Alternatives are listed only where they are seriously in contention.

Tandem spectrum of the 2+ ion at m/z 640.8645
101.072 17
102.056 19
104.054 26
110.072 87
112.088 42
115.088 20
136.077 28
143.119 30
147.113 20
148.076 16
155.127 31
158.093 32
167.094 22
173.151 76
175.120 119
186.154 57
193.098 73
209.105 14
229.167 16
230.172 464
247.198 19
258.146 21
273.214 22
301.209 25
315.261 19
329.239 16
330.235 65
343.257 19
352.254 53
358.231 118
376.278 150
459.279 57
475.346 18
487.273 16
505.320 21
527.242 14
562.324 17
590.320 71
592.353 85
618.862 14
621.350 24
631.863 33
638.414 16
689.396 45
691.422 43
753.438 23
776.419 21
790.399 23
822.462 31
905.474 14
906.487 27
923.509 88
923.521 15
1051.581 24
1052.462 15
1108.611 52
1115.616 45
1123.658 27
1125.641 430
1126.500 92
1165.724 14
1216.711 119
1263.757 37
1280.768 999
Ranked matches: {"(tmt)-QTMVSEK(tmt)": 0.90}
Modifications: a TMT 6/10/11-plex tag on the N-terminus and a TMT 6/10/11-plex tag on K7 | Chemical formula: C49[13C]8H99N11[15N]2O17S | Share of listed intensity explained: 32% | Backbone bonds with an ion: 6 of 6 | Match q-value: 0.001 | From protein: Probable extra-cytoplasmic solute receptor (H16_A0337, Q0KET3) | Stretches of unproven order: none
Annotation:
mz,ion
230.172,tag ion
376.278,y1
358.231,b1
923.509,y6
592.353,y3
590.320,b3
330.235,a1
459.279,b2
689.396,b4
691.422,y4
631.863,p-H2O^2+
822.462,y5
906.487,y6-NH3
104.054,immonium M
776.419,b5
505.320,y2
102.056,immonium E
562.324,a3
101.072,immonium Q

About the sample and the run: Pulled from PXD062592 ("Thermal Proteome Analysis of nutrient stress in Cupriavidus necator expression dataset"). The sample originates from Cupriavidus necator H16. Conditions of this sample: strain: H16; material: cells. The protease here was trypsin. The instrument used was Q Exactive. The peak lists were processed by MaxQuant, which moves fragments of known charge to their 1+ m/z.